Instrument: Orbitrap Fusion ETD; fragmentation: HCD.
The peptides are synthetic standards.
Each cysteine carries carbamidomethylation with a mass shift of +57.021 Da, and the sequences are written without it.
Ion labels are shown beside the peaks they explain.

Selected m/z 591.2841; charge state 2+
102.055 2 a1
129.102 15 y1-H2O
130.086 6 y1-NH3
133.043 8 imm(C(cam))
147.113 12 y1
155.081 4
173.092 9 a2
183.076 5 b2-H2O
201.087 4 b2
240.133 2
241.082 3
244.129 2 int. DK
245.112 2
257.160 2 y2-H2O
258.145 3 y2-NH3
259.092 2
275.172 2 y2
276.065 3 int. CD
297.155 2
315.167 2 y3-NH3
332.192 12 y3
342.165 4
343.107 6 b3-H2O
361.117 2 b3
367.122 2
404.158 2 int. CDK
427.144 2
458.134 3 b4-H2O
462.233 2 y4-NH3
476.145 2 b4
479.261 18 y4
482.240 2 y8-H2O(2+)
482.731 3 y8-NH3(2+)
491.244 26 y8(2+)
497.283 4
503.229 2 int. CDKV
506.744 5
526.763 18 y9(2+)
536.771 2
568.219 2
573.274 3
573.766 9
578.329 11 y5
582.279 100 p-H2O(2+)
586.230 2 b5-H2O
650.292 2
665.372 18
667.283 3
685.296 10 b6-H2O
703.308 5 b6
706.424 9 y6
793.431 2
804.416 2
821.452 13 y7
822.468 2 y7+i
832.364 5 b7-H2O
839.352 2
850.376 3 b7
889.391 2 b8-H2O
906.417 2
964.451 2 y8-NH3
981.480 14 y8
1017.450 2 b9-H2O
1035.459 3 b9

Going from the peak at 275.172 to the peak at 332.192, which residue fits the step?
The spacing of 57.020 matches glycine (G), whose residue mass is 57.021.

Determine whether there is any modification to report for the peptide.
No, none.

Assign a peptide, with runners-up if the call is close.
{"EACDKVFGQK": "99%"}

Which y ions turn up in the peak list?
y1, y2, y3, y4, y5, y6, y7, y8 and y9.

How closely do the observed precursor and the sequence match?
That is an error of -0.9 ppm, since the calculated m/z is 591.2846.

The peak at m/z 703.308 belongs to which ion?
For m/z 703.308, the assignment is b6: the first 6 residues (EACDKV), charge 1+.

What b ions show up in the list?
b2, b3, b4, b6, b7 and b9.